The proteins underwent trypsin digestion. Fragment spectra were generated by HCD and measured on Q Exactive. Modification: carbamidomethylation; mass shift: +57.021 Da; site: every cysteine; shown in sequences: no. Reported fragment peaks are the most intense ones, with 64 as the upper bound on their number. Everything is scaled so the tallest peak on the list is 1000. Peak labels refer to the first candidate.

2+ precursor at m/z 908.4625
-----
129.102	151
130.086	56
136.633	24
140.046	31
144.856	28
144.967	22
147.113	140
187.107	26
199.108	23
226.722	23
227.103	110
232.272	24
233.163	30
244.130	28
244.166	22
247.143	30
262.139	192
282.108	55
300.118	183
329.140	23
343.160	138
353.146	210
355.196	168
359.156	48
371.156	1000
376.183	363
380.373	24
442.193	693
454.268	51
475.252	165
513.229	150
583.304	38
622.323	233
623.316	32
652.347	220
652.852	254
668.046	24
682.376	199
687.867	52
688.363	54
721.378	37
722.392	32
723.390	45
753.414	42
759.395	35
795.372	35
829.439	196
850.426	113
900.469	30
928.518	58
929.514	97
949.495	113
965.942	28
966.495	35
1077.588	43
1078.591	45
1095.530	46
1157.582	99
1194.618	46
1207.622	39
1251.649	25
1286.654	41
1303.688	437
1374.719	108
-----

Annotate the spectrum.
147.113 is y1, 262.139 is y2, 376.183 is y3, 475.252 is y4, 622.323 is y5, 721.378 is y6, 850.426 is y7, 949.495 is y8, 1077.588 is y9, 1303.688 is y11, 652.347 is y11²⁺, 1374.719 is y12, 687.867 is y12²⁺, 723.390 is y13²⁺, 300.118 is b3, 371.156 is b4, 442.193 is b5, 513.229 is b6, 966.495 is b10, 1095.530 is b11, 129.102 is y1-H2O, 130.086 is y1-NH3, 244.130 is y2-H2O, 359.156 is y3-NH3, 1286.654 is y11-NH3, 282.108 is b3-H2O, 353.146 is b4-H2O, 343.160 is a4, 199.108 is internal PE-CO, 227.103 is internal PE, 247.143 is internal VF, 355.196 is internal PEK, 454.268 is internal PEKV, 583.304 is internal PEKVE, 682.376 is internal PEKVEV, 652.852 is y11²⁺+i, 688.363 is y12²⁺+i, 1078.591 is y9+i

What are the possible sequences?
[Gln->pyro-Glu]-QSTAAAPEKVEVFVNDK
ID confidence: near certain, 99%

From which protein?
NADH-ubiquinone oxidoreductase 75 kDa subunit, mitochondrial (NEMVEDRAFT_v1g226219, A7RI03), residues 27 to 43.